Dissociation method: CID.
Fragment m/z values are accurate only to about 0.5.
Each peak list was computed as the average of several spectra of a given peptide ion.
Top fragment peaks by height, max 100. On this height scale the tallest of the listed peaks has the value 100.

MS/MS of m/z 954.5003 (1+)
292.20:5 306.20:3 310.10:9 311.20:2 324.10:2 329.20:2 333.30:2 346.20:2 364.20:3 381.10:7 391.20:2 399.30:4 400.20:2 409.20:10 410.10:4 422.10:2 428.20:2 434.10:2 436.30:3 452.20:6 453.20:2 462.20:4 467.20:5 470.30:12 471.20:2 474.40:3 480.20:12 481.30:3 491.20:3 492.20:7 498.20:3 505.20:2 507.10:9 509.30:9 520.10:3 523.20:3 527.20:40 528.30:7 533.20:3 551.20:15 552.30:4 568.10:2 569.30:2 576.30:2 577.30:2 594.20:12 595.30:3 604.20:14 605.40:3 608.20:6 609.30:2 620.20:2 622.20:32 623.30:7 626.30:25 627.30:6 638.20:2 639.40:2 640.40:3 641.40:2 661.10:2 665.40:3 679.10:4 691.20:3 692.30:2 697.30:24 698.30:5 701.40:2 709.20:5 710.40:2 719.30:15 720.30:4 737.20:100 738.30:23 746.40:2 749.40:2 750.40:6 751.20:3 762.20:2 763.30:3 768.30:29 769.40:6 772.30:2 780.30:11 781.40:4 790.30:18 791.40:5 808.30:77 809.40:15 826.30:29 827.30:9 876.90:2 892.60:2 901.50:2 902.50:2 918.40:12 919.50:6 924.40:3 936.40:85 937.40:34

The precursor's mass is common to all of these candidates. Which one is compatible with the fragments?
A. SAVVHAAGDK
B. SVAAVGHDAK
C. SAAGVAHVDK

It's B: SVAAVGHDAK. Count the b and y ions that match: 2 for A, 11 for B and 4 for C.

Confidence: 99%
Peaks accounted for: 737.20: b8, 936.40: precursor-18, 808.30: b9, 527.20: y5, 622.20: b7, 768.30: y8, 626.30: y6, 697.30: y7, 738.30: b8 M+1, 790.30: b9-18, 809.40: b9 M+1, 719.30: b8-18, 604.20: b7-18, 470.30: y4, 594.20: a7, 780.30: a9, 528.30: y5 M+1, 623.30: b7 M+1, 769.40: y8 M+1, 627.30: y6 M+1, 698.30: y7 M+1, 791.40: b9-18 M+1, 720.30: b8-18 M+1, 471.20: y4 M+1